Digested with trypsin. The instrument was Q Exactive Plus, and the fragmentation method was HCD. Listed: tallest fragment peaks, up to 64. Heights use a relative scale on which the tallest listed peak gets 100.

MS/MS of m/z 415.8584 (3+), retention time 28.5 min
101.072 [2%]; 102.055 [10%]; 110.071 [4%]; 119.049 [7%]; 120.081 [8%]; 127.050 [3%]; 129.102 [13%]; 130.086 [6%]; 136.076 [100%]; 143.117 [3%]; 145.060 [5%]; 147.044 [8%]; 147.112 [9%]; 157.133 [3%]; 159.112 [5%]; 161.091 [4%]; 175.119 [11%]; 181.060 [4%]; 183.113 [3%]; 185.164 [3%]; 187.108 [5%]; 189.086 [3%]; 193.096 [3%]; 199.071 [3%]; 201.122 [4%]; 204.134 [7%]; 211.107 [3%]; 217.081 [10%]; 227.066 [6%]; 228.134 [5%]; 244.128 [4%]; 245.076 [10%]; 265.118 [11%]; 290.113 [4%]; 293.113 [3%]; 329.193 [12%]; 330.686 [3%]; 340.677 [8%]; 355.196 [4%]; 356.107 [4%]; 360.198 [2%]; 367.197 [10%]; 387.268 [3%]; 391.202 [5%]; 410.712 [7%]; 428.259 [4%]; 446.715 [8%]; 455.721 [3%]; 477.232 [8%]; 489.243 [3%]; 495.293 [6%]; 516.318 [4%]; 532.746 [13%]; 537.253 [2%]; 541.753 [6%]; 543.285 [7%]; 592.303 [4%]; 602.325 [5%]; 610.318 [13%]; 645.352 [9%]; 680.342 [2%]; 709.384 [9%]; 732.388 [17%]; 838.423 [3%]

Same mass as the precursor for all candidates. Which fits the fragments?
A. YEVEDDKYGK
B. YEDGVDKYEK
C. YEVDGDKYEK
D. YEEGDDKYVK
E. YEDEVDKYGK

E
Tally of matched b and y ions: 8 for A, 6 for B, 4 for C, 4 for D and 11 for E.

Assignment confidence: 0.99
Fragment ions: 102.055 = imm E; 129.102 = y1-18; 130.086 = y1-17; 136.076 = imm Y; 147.112 = y1; 187.108 = y2-17; 204.134 = y2; 217.081 = int. ED-28; 227.066 = int. ED-18; 244.128 = int. DK; 245.076 = int. ED; 265.118 = a2; 293.113 = b2; 355.196 = y6^2; 367.197 = y3; 410.712 = y7-18^2; 477.232 = y8^2; 495.293 = y4; 532.746 = y9-18^2; 541.753 = y9^2; 592.303 = y5-18; 610.318 = y5; 709.384 = y6; 838.423 = y7